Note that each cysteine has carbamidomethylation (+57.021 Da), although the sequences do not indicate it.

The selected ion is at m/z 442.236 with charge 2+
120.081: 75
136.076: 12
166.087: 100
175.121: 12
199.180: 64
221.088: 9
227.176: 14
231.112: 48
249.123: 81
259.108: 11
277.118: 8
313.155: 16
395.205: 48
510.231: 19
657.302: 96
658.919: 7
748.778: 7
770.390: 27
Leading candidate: LLFDYGR
Confidence: confident, 99%
PTMs: none
Elemental formula: C42H62N10O11
Explained intensity: 56%
From protein: Probable alpha-fucosidase A (afcA, Q2USL3)
Observed mass: 882.457 Da
Explained peaks:
120.081,F immonium
136.076,Y immonium
175.121,y1
199.180,a2
227.176,b2
395.205,y3
510.231,y4
657.302,y5
770.390,y6

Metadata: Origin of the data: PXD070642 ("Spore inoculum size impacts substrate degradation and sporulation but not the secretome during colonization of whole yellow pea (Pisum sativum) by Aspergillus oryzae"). The study covers Lathyrus oleraceus and Aspergillus oryzae RIB40. The study asks how spore inoculum size affects solid-state fermentation of whole yellow pea by Aspergillus oryzae, grown for 7 days. Aqueous extracts of colonized peas from different inoculum sizes were compared by secretome proteomics, alongside enzyme assays, colonization, biomass loss and sporulation. Sample conditions: material: aqueous extract of colonized pea; time: 7 days; medium: whole yellow pea (solid-state fermentation). Enzyme: trypsin. The instrument used was Orbitrap Exploris 480.